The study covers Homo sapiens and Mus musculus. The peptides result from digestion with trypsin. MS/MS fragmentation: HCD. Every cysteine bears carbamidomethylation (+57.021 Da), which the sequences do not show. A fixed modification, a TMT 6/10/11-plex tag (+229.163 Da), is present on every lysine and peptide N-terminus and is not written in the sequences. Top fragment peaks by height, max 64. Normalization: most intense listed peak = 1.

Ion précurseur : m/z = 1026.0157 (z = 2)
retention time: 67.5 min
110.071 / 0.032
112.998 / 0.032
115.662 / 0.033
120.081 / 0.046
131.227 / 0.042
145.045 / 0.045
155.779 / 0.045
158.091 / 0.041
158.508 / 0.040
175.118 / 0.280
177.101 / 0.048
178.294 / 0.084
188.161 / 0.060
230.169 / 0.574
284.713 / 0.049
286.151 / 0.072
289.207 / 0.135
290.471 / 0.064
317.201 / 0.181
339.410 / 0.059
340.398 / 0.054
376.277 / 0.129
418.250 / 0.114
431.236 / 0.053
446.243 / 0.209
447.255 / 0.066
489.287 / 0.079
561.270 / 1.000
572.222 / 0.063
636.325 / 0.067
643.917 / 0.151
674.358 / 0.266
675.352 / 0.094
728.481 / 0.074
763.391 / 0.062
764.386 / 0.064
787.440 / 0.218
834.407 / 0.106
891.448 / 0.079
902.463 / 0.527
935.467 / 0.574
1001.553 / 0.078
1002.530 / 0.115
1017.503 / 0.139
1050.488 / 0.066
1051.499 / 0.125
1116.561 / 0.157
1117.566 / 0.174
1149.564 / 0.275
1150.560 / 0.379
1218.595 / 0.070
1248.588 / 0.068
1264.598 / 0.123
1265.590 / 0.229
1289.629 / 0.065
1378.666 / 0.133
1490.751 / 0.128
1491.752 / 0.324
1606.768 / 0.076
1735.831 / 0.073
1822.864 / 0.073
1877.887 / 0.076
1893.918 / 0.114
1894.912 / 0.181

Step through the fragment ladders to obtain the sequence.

For precursor m/z 1026.0157 and charge 2+: neutral mass 2050.017 Da.

y fragments, read from the C-terminus, starting with one water and one proton (19.018):
y1 175.118: +156.100 = R
y3 431.236: +256.118 = a mass that would fit Q + Q
y 763.391: +332.155 = a gap that this step does not resolve
y 935.467: +172.076 = perhaps A + T (order unknown)
y 1050.488: +115.021 = D
y 1149.564: +99.076 = V
y 1264.598: +115.034 = D
y 1490.751: +226.153 = a mass that would fit L/I + L/I
The gap from the last y ion to the whole peptide (MH+) is 560.27, which corresponds to a gap that this step does not resolve

With a proton (1.007) as the starting point, the b ladder from the N-terminus reads:
b1 317.201: +316.194 = S with the terminal +229.16
b2 446.243: +129.042 = E
b3 561.270: +115.027 = D
b4 674.358: +113.088 = L/I
b5 787.440: +113.082 = L/I
b6 902.463: +115.023 = D
b8 1116.561: +214.098 = perhaps D + V (order unknown)

Result: SEDLLDVD{172.076}{332.155}{256.118}R, incomplete where a mass is shown. Mass does not tell L from I, so L stands for either.

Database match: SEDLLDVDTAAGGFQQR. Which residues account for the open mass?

Gap 172.076 -> TA (172.085)
Gap 332.155 -> AGGF (332.148)
Gap 256.118 -> QQ (256.117)
Its calculated mass is 2050.017 Da, and the precursor gives 2050.017.

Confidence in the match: almost certain
Peak labels:
175.118 y1
431.236 y3
763.391 y7
834.407 y8
935.467 y9
1050.488 y10
1149.564 y11
1264.598 y12
1490.751 y14
317.201 b1
446.243 b2
561.270 b3
674.358 b4
787.440 b5
902.463 b6
1116.561 b8
158.091 y1-NH3
286.151 y2-NH3
289.207 a1
418.250 a2
1017.503 p-NH3++
120.081 F immonium
230.169 whole tag
1117.566 b8 isotope
1150.560 y11 isotope